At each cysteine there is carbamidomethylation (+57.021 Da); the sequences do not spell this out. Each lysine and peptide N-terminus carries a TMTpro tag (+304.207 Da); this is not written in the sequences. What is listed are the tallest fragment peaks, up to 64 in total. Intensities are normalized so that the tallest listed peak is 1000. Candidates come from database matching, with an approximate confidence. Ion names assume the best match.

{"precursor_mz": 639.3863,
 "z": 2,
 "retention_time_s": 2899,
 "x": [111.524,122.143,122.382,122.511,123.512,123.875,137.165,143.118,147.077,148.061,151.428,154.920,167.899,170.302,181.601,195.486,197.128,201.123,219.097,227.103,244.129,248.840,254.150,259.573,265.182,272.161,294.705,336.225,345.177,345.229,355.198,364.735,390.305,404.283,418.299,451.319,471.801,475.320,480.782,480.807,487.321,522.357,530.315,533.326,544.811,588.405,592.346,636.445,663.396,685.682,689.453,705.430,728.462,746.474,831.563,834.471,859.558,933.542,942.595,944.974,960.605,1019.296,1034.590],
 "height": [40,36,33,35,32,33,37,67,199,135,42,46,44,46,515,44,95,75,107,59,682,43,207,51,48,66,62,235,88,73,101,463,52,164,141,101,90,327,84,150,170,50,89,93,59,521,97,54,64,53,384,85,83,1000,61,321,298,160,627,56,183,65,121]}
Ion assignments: y1 (148.061) | y2 (219.097) | b1 (404.283) | b2 (475.320) | b3 (588.405) | b4 (689.453) | b5 (746.474) | b6 (859.558) | b7 (960.605) | b5-H2O (728.462) | b7-H2O (942.595) | a6 (831.563) | internal LTG-H2O (254.150) | internal LTG (272.161)
Leading candidate: VALTGLTVAE
Reliability: 99%
Alternative assignments: nothing close
Modifications: only the fixed ones
Formula: C51[13C]7H101N11[15N]2O18
Monoisotopic mass: 1276.7563 Da
Error: +1.4 ppm
Share of listed intensity explained: 43%
Bonds covered: 9 of 9
Source protein: ATP synthase F(1) complex catalytic subunit beta, mitochondrial (Atp5f1b, P56480)
Location: 282-291
Taxon: Mus musculus
Measured neutral mass: 1276.758 Da
Stretches of unproven order: none

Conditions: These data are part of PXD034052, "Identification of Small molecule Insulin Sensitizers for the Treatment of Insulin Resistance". The sample was sourced from Mus musculus. The digestion used trypsin. Mass spectrometer Orbitrap Eclipse, fragmentation HCD.